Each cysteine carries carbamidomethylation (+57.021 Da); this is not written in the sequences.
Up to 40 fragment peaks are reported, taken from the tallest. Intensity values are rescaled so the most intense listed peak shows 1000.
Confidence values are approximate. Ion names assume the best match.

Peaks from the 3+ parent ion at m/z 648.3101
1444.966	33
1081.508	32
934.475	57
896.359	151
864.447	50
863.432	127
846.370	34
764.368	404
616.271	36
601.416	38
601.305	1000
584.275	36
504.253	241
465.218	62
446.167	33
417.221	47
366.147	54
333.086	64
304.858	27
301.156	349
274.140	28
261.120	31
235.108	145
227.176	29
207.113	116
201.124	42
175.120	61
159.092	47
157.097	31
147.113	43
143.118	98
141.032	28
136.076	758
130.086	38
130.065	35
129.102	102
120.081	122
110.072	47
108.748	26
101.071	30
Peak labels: 601.31 y6, 136.08 immonium Y, 764.37 y7, 301.16 y6^2, 504.25 y5, 896.36 b8, 235.11 b2, 863.43 y8, 207.11 a2, 333.09 CGD internal, 465.22 b4, 175.12 y1, 934.48 y9, 366.15 b3, 417.22 y4, 584.28 y6-17, 446.17 CGDI internal
Interpretation: YAMVVCGDIAVYPSGNAR
How sure: almost certain, 99%
Calculated monoisotopic mass: 1941.9077 Da
Precursor error: +0.4 ppm
Observed mass: 1941.908 Da
Residues the ladder does not order: Y1-A2, V5-D8, G15-A17

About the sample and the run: This sample is of Homo sapiens origin. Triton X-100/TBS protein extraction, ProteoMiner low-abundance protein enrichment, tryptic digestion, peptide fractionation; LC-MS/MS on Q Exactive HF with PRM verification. Sample conditions: material: liver tissue; method: LC-MS/MS, Q Exactive HF. Protein digestion was performed with trypsin. The technique used to fragment the peptides was HCD.